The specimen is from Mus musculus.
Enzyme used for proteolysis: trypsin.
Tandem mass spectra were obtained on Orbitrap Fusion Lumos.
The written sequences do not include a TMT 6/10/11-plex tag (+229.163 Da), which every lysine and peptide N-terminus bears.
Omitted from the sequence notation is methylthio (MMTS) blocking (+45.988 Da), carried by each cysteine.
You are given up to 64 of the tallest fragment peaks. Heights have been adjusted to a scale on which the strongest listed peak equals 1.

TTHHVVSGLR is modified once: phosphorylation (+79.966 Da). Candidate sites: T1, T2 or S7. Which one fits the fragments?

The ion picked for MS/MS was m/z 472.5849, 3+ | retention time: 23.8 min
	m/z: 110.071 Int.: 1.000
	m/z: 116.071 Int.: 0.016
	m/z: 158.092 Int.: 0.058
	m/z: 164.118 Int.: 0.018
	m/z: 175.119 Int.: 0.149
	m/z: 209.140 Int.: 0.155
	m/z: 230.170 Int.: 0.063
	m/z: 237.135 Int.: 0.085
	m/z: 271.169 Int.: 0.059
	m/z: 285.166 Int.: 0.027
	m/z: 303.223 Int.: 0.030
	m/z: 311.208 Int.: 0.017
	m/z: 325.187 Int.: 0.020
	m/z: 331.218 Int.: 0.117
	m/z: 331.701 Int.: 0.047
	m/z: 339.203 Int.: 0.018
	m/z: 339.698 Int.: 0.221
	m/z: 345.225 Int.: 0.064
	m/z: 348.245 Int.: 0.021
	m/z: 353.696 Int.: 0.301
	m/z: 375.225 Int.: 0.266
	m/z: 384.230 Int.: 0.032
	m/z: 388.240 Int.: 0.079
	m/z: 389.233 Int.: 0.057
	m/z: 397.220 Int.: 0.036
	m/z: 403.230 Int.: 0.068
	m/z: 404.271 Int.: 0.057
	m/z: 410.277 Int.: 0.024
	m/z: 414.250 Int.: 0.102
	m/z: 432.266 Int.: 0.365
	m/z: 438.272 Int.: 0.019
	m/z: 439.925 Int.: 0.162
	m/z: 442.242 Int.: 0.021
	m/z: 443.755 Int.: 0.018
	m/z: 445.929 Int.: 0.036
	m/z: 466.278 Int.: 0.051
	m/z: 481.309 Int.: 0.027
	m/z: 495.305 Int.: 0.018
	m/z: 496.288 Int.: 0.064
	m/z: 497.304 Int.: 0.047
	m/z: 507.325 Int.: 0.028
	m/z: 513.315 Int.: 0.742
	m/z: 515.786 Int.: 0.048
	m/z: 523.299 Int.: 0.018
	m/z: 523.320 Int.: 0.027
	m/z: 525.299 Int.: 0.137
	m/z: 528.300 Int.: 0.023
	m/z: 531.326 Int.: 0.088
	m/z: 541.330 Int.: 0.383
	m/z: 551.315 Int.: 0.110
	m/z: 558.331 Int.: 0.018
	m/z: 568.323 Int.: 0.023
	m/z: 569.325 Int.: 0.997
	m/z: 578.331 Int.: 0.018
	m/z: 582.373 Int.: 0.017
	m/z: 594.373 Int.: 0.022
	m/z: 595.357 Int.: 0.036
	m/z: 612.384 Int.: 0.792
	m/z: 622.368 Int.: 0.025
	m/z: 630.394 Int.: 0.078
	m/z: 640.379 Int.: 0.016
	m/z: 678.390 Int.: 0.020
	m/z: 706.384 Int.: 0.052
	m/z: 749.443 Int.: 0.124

Site assignment: S7 (TTHHVVS(ph)GLR). The observation of b4^2+ at 353.696, b2 at 432.266 and b3 at 569.325 is consistent with S7 and inconsistent with T2. A modification at S7 accounts for b4^2+ at 353.696, b2 at 432.266 and b3 at 569.325, whereas one at T1 does not.

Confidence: 0.99
Ions assigned: 175.119 y1, 345.225 y3, 331.218 b1, 432.266 b2, 569.325 b3, 285.166 b3^2+, 706.384 b4, 353.696 b4^2+, 403.230 b5^2+, 158.092 y1-17, 513.315 y5-98, 612.384 y6-98, 749.443 y7-98, 375.225 y7-98^2+, 551.315 b3-18, 443.755 b6-18^2+, 515.786 b8-98^2+, 303.223 a1, 404.271 a2, 541.330 a3, 678.390 a4, 439.925 precursor-98^3+, 209.140 HV-28 internal, 237.135 HV internal, 110.071 imm. H, 230.170 tag ion